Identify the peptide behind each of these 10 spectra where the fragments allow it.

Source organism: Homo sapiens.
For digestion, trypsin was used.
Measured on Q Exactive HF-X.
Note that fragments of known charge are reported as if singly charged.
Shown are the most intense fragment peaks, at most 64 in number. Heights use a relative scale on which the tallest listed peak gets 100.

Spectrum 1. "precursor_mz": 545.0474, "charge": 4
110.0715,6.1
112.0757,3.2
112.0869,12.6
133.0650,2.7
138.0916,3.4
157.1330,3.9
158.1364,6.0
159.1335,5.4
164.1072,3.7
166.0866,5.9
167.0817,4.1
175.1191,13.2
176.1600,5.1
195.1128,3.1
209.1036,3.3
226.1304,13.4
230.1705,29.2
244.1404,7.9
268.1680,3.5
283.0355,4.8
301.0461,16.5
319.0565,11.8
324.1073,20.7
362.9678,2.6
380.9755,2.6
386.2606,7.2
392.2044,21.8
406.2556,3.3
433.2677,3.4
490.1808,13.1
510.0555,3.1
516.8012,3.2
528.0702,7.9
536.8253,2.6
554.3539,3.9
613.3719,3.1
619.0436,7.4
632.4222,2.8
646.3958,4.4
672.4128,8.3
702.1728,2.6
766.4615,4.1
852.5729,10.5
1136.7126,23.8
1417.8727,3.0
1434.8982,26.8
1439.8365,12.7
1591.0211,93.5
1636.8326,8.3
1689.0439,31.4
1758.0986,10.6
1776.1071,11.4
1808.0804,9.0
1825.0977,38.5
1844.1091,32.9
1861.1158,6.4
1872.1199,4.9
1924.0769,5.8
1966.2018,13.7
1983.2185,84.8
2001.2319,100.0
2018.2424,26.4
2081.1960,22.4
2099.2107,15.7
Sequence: unknown
Measured neutral mass: 2176.160 Da

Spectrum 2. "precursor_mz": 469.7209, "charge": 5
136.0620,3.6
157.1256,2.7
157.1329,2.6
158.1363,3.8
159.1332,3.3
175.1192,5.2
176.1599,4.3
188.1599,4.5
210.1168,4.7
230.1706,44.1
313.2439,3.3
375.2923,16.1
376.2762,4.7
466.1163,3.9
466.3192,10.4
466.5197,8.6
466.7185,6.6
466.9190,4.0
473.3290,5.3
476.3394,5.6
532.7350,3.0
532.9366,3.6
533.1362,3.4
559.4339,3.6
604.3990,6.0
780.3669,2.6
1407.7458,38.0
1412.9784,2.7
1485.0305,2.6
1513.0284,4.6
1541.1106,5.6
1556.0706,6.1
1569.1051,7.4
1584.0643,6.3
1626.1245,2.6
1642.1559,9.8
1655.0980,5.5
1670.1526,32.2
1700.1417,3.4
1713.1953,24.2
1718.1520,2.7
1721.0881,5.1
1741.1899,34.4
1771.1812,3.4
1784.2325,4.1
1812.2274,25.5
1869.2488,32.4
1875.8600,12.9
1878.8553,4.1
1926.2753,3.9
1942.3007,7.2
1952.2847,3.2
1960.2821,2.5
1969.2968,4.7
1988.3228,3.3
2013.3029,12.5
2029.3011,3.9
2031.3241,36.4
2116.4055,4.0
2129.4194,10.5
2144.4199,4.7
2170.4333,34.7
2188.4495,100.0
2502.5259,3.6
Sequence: unassigned
Measured neutral mass: 2343.568 Da

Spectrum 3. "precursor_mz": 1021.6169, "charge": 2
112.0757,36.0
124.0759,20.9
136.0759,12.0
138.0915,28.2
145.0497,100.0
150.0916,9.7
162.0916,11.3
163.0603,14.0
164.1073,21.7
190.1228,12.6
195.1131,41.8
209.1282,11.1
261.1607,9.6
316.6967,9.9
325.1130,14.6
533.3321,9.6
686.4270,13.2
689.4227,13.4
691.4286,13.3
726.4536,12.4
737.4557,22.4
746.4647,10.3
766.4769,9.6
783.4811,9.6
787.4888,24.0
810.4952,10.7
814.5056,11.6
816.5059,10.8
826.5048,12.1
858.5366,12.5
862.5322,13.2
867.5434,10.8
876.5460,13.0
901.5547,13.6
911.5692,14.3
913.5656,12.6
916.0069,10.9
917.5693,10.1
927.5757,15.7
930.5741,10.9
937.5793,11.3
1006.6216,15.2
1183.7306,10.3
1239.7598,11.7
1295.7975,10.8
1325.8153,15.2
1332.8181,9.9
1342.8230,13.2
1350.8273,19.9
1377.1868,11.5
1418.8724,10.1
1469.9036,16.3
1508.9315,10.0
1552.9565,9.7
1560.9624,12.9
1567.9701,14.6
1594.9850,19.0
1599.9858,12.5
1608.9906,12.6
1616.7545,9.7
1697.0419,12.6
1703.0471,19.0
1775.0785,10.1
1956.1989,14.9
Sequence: no reliable match
Measured neutral mass: 2041.219 Da

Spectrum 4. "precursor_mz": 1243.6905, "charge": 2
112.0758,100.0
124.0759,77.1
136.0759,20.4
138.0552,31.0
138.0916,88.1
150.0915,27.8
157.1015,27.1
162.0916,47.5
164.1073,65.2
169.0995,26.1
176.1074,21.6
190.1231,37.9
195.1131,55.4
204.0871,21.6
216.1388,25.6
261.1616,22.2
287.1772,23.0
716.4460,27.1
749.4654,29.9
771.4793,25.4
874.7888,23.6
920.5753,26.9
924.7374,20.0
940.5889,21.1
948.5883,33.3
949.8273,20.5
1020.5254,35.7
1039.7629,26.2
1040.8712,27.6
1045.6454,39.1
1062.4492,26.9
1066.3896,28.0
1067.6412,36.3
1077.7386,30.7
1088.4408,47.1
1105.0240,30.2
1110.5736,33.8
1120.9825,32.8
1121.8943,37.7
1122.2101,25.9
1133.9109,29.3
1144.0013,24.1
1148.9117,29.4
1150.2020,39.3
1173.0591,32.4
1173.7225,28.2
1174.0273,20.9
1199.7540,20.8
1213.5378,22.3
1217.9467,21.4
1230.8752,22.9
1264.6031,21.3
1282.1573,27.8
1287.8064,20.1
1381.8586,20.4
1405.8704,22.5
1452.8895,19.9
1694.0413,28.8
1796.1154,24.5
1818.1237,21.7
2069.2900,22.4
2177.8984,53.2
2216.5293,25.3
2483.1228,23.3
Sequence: unassigned
Measured neutral mass: 2485.366 Da

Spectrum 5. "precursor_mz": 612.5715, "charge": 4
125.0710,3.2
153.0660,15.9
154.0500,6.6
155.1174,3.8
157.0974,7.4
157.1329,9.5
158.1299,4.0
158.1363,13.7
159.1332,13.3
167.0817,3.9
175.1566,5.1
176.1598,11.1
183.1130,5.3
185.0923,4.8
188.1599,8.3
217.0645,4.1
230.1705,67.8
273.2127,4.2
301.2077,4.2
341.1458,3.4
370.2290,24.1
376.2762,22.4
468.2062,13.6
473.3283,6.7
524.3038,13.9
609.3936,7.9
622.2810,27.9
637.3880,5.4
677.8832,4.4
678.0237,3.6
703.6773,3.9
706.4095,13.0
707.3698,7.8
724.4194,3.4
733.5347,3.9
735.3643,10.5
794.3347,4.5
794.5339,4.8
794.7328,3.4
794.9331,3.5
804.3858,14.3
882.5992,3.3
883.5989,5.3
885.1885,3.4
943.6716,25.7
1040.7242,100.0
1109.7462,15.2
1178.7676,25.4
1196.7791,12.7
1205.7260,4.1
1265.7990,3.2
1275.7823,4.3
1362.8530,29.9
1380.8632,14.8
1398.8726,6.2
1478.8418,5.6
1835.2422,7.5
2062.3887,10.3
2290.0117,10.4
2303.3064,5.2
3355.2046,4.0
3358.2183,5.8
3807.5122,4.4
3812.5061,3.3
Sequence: [+229.1629]-AS[+79.9663]PGLSM[+15.9949]PSSS[+79.9663]PPIK[+229.1629]K[+229.1629]
Confidence: probable
Molecular formula: C93[13C]12H180N21[15N]3O35P2S | Error: +0.7 ppm | Source protein: Krueppel-like factor 3 (KLF3, P57682) | Measured neutral mass: 2446.257 Da | Order not fixed by the main ion series: P3-G4, S6-M7, P8-S11, P13-I14
Annotated peaks: y(5) 1040.72, cleaved tag 230.17, b(4) 622.28, y(4) 943.67, b(2)-98 370.23, y(1) 376.28, y(6)-98 1109.75, y(9)-98 1380.86, b(6)-18 804.39, b(4)-98 524.30, b(2) 468.21, y(7)-98 1196.78, b(5) 735.36, a(5) 707.37, internal-PS-28 157.10, y(9) 1478.84, b(5)-98 637.39, internal-PS 185.09, b(1) 301.21, a(1) 273.21, internal-PS-18 167.08, y(2) 733.53, b(6)-98 724.42

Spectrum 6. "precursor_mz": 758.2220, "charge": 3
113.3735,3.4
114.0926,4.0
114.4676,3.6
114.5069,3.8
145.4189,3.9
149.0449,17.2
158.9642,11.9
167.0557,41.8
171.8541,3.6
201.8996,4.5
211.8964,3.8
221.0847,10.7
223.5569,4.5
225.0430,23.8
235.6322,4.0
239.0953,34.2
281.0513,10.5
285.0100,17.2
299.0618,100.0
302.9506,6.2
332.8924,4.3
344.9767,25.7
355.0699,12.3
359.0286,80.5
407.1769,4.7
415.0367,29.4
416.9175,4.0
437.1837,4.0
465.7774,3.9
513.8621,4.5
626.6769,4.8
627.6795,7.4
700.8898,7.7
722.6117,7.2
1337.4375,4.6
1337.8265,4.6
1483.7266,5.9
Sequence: unassigned
Measured neutral mass: 2271.644 Da

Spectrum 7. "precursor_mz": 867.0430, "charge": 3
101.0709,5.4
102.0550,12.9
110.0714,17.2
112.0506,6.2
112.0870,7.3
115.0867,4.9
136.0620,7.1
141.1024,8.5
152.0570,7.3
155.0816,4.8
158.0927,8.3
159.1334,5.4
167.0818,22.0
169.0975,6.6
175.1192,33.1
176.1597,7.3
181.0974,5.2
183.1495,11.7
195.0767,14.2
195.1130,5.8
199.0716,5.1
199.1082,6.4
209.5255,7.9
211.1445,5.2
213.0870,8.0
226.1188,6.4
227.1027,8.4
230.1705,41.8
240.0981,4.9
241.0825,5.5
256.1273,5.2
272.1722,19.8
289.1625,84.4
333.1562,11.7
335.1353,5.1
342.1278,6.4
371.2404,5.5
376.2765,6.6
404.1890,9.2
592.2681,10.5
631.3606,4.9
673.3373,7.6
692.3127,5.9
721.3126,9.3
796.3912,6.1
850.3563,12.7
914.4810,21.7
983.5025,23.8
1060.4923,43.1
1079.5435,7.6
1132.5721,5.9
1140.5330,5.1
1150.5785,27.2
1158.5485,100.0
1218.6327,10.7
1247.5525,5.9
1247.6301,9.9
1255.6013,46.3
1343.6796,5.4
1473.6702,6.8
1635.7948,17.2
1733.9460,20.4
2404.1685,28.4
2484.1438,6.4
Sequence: not identified
Measured neutral mass: 2598.107 Da

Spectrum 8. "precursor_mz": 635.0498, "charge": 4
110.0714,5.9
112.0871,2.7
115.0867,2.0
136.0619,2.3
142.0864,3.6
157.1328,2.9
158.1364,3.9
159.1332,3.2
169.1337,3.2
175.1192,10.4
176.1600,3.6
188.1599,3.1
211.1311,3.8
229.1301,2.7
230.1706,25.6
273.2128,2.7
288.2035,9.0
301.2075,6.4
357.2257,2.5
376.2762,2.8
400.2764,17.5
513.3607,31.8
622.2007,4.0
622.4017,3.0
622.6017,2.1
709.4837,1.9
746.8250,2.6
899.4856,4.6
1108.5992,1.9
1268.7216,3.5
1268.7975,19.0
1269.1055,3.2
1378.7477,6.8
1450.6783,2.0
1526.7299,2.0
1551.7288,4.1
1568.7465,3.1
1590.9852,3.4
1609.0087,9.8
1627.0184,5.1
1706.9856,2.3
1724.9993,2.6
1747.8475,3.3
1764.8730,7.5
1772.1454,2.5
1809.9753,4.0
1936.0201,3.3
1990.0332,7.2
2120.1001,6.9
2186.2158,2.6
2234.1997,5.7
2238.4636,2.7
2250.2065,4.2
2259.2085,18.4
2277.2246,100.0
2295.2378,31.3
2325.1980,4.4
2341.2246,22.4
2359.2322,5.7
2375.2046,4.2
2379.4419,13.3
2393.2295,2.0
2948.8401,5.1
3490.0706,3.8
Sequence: [+229.1629]-AVLPVTC[+57.0215]HRDSFS[+79.9663]RM[+15.9949]S[+79.9663]LR
Confidence: uncertain
Also possible: [+229.1629]-AVLPVTC[+57.0215]HRDS[+79.9663]FSRM[+15.9949]S[+79.9663]LR (outside chance); [+229.1629]-AVLPVTC[+57.0215]HRDS[+79.9663]FS[+79.9663]RM[+15.9949]SLR (outside chance)
These differ only in where the modification sits.
Source protein: Dedicator of cytokinesis protein 7 (DOCK7, Q96N67) | Measured neutral mass: 2536.170 Da
Annotated peaks (first sequence): b(3) 513.36, cleaved tag 230.17, b(2) 400.28, y(1) 175.12, y(2) 288.20, b(10) 1378.75, b(1) 301.21, H immonium 110.07, R-17 immonium 112.09, a(1) 273.21, y(3)-98 357.23, b(5) 709.48

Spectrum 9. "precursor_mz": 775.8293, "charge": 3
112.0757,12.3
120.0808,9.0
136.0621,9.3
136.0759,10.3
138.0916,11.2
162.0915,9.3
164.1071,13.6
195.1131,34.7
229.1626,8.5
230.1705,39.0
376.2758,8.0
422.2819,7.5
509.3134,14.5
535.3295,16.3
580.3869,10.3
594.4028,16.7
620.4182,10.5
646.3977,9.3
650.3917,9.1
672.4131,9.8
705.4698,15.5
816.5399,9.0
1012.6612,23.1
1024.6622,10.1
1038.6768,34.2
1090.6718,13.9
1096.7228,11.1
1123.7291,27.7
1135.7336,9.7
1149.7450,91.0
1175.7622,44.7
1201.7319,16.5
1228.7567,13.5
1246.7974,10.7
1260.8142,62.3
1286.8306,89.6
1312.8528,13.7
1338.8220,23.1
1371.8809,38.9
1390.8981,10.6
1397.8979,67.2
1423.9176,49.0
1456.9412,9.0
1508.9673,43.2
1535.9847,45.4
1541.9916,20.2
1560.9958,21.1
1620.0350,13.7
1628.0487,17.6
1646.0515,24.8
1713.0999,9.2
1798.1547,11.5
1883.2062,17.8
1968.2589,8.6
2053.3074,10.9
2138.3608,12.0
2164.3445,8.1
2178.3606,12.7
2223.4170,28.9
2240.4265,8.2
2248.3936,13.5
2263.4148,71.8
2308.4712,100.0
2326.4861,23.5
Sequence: not identified
Measured neutral mass: 2324.466 Da

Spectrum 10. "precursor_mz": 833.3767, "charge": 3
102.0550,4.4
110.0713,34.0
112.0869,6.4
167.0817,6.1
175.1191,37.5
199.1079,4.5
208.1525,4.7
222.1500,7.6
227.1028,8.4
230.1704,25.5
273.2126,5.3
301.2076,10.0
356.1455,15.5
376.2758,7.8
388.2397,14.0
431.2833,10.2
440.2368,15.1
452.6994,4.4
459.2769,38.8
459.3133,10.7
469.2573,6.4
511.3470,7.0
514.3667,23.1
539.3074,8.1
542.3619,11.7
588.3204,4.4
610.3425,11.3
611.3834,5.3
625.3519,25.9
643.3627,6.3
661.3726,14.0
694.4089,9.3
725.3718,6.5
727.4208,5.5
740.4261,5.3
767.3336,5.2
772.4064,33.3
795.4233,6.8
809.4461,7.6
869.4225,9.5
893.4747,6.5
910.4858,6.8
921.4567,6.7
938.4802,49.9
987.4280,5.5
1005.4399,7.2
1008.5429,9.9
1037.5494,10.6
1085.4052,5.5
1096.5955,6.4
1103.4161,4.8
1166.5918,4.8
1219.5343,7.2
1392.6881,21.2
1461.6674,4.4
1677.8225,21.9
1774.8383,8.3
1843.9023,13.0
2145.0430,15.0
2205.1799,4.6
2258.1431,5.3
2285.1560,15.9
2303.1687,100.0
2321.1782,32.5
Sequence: [+229.1629]-ASAPSPST[+79.9663]PEEVPS[+79.9663]PSRQER
Confidence: uncertain
Also possible: [+229.1629]-ASAPS[+79.9663]PSTPEEVPS[+79.9663]PSRQER (outside chance); [+229.1629]-ASAPSPS[+79.9663]TPEEVPS[+79.9663]PSRQER (outside chance)
These differ only in where the modification sits.
Source protein: Zinc finger protein with KRAB and SCAN domains 2 (ZKSCAN2, Q63HK3) | Measured neutral mass: 2497.108 Da
Annotated peaks (first sequence): y(8)-98 938.48, b(3) 459.28, y(1) 175.12, y(6) 772.41, b(5)-18 625.35, cleaved tag 230.17, y(12)-98 1392.69, internal-PEE 356.15, b(2) 388.24, y(9)-98 1037.55, a(3) 431.28, b(1) 301.21, b(8)-98 910.49, R-17 immonium 112.09, b(5) 643.36, a(1) 273.21, y(10)-98 1166.59, y(4) 588.32, E immonium 102.06